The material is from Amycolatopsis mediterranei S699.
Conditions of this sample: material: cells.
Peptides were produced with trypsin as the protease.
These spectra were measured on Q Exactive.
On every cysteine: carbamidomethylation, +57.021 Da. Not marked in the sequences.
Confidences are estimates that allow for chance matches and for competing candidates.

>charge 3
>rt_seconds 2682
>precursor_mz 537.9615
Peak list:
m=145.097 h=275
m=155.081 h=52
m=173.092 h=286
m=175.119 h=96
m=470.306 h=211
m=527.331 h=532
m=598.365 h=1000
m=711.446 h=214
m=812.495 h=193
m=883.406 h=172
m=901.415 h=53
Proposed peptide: TALGEAEQTLAGPVVR (confidence 90%)
Molecular formula: C69H118N20O24; Matched intensity: 100%; Bonds covered: 7 of 15; Source protein: X-Pro dipeptidase (RAM_24805, A0A9R0UA34); Taxon: Amycolatopsis mediterranei; Stretches of unproven order: T1-A2, L3-Q8, P13-V15
Assigned peaks: 145.10 (a2), 155.08 (b2-18), 173.09 (b2), 175.12 (y1), 470.31 (y4), 527.33 (y5), 598.37 (y6), 711.45 (y7), 812.50 (y8), 883.41 (b9-18), 901.42 (b9)